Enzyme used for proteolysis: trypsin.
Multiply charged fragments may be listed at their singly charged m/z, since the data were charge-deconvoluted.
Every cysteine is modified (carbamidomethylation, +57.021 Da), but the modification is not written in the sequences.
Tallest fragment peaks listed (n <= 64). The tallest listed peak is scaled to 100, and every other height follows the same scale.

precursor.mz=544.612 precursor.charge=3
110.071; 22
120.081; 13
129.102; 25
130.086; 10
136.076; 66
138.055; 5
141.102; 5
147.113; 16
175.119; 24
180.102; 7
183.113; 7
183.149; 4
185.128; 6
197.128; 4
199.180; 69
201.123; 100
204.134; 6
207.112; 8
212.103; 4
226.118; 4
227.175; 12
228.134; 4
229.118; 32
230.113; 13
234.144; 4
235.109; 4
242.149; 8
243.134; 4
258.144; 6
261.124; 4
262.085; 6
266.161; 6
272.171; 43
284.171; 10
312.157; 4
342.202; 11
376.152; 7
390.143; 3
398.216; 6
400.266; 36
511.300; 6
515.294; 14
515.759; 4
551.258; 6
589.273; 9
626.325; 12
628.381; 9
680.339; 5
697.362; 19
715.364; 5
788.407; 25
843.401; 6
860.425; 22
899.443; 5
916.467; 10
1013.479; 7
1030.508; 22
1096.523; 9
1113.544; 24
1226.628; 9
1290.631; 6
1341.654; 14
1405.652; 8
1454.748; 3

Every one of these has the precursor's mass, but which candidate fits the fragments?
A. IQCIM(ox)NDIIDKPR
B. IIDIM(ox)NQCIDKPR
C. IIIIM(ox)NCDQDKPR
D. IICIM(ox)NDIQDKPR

Result: B, IIDIM(ox)NQCIDKPR.

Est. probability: 0.99
Explained peaks:
y1: 175.119
a2: 199.180
b2: 227.175
y2: 272.171
b3: 342.202
internal-DIM(ox): 376.152
internal-M(ox)NQ: 390.143
y3: 400.266
y4: 515.294
y8²⁺: 515.759
y9²⁺: 589.273
y5: 628.381
y6: 788.407
y7-NH3: 899.443
y7: 916.467
y8-NH3: 1013.479
y8: 1030.508
y9-CH4SO: 1113.544
y10-CH4SO: 1226.628
y10: 1290.631
y11-CH4SO: 1341.654
y11: 1405.652
y12-CH4SO: 1454.748